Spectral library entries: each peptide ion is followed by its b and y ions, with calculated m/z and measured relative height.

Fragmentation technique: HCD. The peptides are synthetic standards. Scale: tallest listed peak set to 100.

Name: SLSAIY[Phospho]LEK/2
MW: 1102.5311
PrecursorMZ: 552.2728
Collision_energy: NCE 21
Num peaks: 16
147.1128 3 y1
201.1234 48 b2
276.1554 2 y2
288.1554 11 b3
359.1925 5 b4
373.1802 1 y5^2
389.2395 1 y3
408.6988 1 y6^2
452.2148 24 y7^2
472.2766 4 b5
508.7568 4 y8^2
632.2691 17 y4
745.3532 18 y5
816.3903 19 y6
903.4223 100 y7
957.4329 2 b8

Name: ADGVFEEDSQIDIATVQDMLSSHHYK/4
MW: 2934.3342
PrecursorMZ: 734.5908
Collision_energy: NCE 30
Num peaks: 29
147.1128 13 y1
187.0713 11 b2
244.0928 31 b3
310.1761 13 y2
343.1612 32 b4
447.2350 15 y3
490.2296 24 b5
619.2722 18 b6
623.2877 14 y10^2
671.3260 14 y5
672.8219 25 y11^2
723.3457 56 y12^2
748.3148 5 b7
758.3580 31 y6
758.8643 100 y13^2
815.4063 36 y14^2
863.3417 12 b8
871.4421 20 y7
872.9198 90 y15^2
929.4618 41 y16^2
950.3738 5 b9
1002.4825 20 y8
1078.4324 34 b10
1094.5206 4 y19^2
1117.5095 16 y9
1245.5681 23 y10
1306.5433 11 b12
1344.6365 5 y11
1445.6842 3 y12

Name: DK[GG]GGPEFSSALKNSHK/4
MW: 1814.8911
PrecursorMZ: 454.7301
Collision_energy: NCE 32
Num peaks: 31
147.1128 44 y1
179.5897 9 b2^2
208.1004 5 b3^2
236.6112 8 b4^2
284.1717 12 y2
285.1375 10 b5^2
307.1745 4 y5^2
358.1721 25 b2
363.7165 10 y6^2
371.2037 15 y3
399.2350 17 y7^2
415.1936 26 b3
442.7511 49 y8^2
448.9017 54 y12^3
472.2150 69 b4
485.2467 50 y4
486.2671 94 y9^2
559.8013 100 y10^2
569.2678 10 b5
613.3416 55 y5
624.3226 53 y11^2
666.3331 4 b12^2
672.8489 29 y12^2
698.3104 28 b6
701.3597 9 y13^2
726.4257 31 y6
729.8704 9 y14^2
797.4628 24 y7
884.4948 25 y8
971.5269 28 y9
1118.5953 9 y10

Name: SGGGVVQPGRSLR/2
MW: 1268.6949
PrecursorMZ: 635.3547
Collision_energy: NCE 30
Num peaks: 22
145.0608 4 b2
175.1190 100 y1
202.0822 4 b3
259.1037 45 b4
288.2030 9 y2
343.2088 15 y6^2
358.1721 88 b5
375.2350 19 y3
407.2381 16 y7^2
456.7723 14 y8^2
457.2405 34 b6
506.3065 7 y9^2
534.8173 9 y10^2
563.3280 16 y11^2
585.2991 24 b7
588.3576 3 y5
591.8387 11 y12^2
685.4104 36 y6
813.4689 14 y7
912.5374 12 y8
982.5065 27 b11
1095.5906 32 b12

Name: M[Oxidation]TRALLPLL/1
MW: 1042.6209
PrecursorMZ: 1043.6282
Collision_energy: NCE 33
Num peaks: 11
245.1860 6 y2
249.0903 5 b2
342.2387 65 y3
405.1915 17 b3
455.3228 23 y4
476.2286 5 b4
589.3126 6 b5
702.3967 17 b6
795.5451 52 y7
896.5928 100 y8
912.5335 6 b8

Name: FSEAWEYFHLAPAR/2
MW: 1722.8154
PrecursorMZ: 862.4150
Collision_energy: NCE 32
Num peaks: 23
175.1190 32 y1
235.1077 57 b2
246.1561 18 y2
343.2088 82 y3
364.1503 28 b3
414.2459 73 y4
435.1874 31 b4
487.7640 8 y8^2
527.3300 45 y5
645.3250 19 y10^2
664.3889 71 y6
680.8435 19 y11^2
745.3647 10 y12^2
750.3093 12 b6
811.4573 59 y7
913.3727 9 b7
974.5207 85 y8
1103.5632 100 y9
1197.5000 12 b9
1289.6426 62 y10
1310.5841 13 b10
1360.6797 20 y11
1381.6212 12 b11

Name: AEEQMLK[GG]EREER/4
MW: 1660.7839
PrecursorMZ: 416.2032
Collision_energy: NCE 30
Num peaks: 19
175.1190 12 y1
201.0870 26 b2
295.1562 7 y4^2
304.1616 19 y2
330.1296 7 b3
358.5281 2 y7^3
359.6776 31 y5^2
402.2083 2 y8^3
433.2041 3 y3
458.1881 9 b4
472.7289 3 b7^2
480.7465 100 y6^2
537.2885 98 y7^2
589.2286 3 b5
589.3052 1 y4
602.8088 78 y8^2
666.8381 25 y9^2
702.3127 2 b6
731.3594 4 y10^2

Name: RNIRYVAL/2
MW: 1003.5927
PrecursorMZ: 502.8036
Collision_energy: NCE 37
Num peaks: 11
132.1019 100 y1
203.1390 38 y2
270.6719 58 b4^2
352.2036 23 b5^2
384.2354 23 b3
401.7378 16 b6^2
437.2563 19 b7^2
621.3719 14 y5
734.4559 18 y6
848.4988 32 y7
873.5054 8 b7

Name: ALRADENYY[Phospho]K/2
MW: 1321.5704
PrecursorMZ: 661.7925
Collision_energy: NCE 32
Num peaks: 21
147.1128 32 y1
185.1284 6 b2
341.2296 14 b3
385.6932 6 b7^2
390.1425 100 y2
412.2667 6 b4
467.2249 5 b8^2
527.2936 46 b5
553.2058 26 y3
569.7319 6 y8^2
588.7397 2 b9^2
626.2739 5 y9^2
656.3362 31 b6
667.2487 12 y4
770.3792 81 b7
796.2913 13 y5
911.3182 6 y6
933.4424 92 b8
982.3553 11 y7
1138.4564 1 y8
1176.4722 30 b9

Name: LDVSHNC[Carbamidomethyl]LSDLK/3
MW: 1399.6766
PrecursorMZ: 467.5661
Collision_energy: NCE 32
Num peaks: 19
147.1128 49 y1
229.1183 29 b2
260.1969 100 y2
375.2238 7 y3
413.6793 2 b7^2
462.2558 18 y4
493.7398 44 y8^2
537.2559 55 y9^2
575.3399 7 y5
586.7900 26 y10^2
644.3035 55 y11^2
666.3206 2 b6
735.3705 15 y6
826.3512 9 b7
849.4135 34 y7
986.4724 8 y8
1026.4673 2 b9
1073.5044 10 y9
1141.4943 4 b10

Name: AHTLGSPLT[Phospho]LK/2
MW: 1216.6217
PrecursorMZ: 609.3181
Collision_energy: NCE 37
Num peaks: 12
147.1128 18 y1
209.1033 100 b2
260.1969 11 y2
310.1510 26 b3
423.2350 2 b4
441.2109 3 y3
480.2565 2 b5
567.2885 7 b6
651.3477 3 y5
795.4012 4 y7
908.4853 2 y8
1009.5330 4 y9

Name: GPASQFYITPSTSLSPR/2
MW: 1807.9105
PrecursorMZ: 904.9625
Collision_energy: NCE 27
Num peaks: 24
155.0815 6 b2
226.1186 8 b3
272.1717 7 y2
313.1506 9 b4
359.2037 8 y3
441.2092 14 b5
472.2878 2 y4
559.3198 4 y5
588.2776 13 b6
660.3675 3 y6
747.3995 3 y7
751.3409 13 b7
792.4069 1 y14^2
844.4523 100 y8
864.4250 18 b8
876.4518 2 y16^2
945.5000 97 y9
965.4727 14 b9
1058.5841 61 y10
1221.6473 66 y11
1368.7158 46 y12
1496.7744 8 y13
1583.8064 5 y14
1654.8435 3 y15

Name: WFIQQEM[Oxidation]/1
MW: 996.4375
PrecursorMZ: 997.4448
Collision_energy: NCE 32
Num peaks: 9
166.0532 51 y1
295.0958 24 y2
334.1550 100 b2
423.1544 19 y3
447.2391 32 b3
551.2130 13 y4
575.2977 14 b4
703.3562 10 b5
832.3988 7 b6

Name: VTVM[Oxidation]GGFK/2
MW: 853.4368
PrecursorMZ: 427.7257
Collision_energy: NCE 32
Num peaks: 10
147.1128 75 y1
201.1234 76 b2
294.1812 22 y2
327.6676 10 y6^2
351.2027 16 y3
378.1915 4 y7^2
408.2242 88 y4
555.2595 97 y5
654.3279 100 y6
755.3756 97 y7